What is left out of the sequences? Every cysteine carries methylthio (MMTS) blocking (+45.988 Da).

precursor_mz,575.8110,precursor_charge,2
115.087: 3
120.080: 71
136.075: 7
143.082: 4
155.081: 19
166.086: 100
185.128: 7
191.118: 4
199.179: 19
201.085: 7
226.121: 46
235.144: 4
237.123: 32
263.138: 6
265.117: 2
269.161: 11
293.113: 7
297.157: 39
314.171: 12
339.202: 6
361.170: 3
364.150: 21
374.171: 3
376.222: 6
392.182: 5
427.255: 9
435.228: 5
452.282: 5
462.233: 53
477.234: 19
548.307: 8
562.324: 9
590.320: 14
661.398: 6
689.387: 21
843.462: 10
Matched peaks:
166.086 y1 +F
237.123 y2 +A
462.233 y5 +PGA
427.255 b4
590.320 b5 +Y
689.387 b6 +V
843.462 b8 +PG
199.179 a2
562.324 a5
115.087 internal AA-CO
143.082 internal AA
155.081 internal PG
185.128 internal LA
201.085 internal AE
235.144 internal YV-CO
263.138 internal YV
265.117 internal EY-CO
293.113 internal EY
297.157 internal PGAA
314.171 internal LAE
364.150 internal AEY
374.171 internal EYV-H2O
392.182 internal EYV
477.234 internal LAEY
120.080 imm F
136.075 imm Y
Leading candidate: ILAEYVPGAAF (confidence 98%)
Molecular formula: C56H83N11O15 | Theoretical neutral mass: 1149.6070 Da | Mass error: +0.4 ppm | Explained intensity: 84% | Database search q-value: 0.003 | Neutral mass: 1149.607 Da | Termini: one end was not made by the enzyme | Residues the ladder does not order: I1-E4, P7-G8

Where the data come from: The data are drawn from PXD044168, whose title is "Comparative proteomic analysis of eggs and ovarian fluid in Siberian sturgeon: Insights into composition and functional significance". This one is from Acipenser baerii. The peptides come from proteins digested with trypsin. Data acquired on Orbitrap Exploris 480.